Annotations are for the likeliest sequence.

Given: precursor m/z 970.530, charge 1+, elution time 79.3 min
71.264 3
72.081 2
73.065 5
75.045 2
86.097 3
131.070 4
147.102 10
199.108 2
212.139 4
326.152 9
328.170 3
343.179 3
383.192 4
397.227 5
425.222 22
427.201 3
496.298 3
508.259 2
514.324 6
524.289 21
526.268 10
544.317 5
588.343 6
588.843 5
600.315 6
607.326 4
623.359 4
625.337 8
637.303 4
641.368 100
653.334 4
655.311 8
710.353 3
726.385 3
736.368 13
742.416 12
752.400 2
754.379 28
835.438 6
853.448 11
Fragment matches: 544.317 [y5], 641.368 [y6], 742.416 [y7], 655.311 [b6], 754.379 [b7], 853.448 [b8], 637.303 [b6-18], 736.368 [b7-18], 835.438 [b8-18], 726.385 [a7], 199.108 [internal-TP], 326.152 [internal-PPM], 328.170 [internal-PMV], 425.222 [internal-PPMV], 427.201 [internal-TPPM], 524.289 [internal-PPMVV], 72.081 [immonium V]
Possible sequences:
#1 VETPPMVVV | 0.99
Formula: C44H75N9O13S | Theoretical neutral mass: 969.5205 Da | Protein: Large ribosomal subunit protein uL3 (RPL3, P39023) | Residues: 79-87 | Species: Homo sapiens | Observed mass: 969.523 Da

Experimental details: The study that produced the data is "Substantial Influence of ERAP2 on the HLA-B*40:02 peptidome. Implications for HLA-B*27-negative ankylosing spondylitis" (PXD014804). Sample from Homo sapiens. Keep in mind that nobody digested this sample with a protease before measuring it. Instrument: Q Exactive; fragmentation: HCD.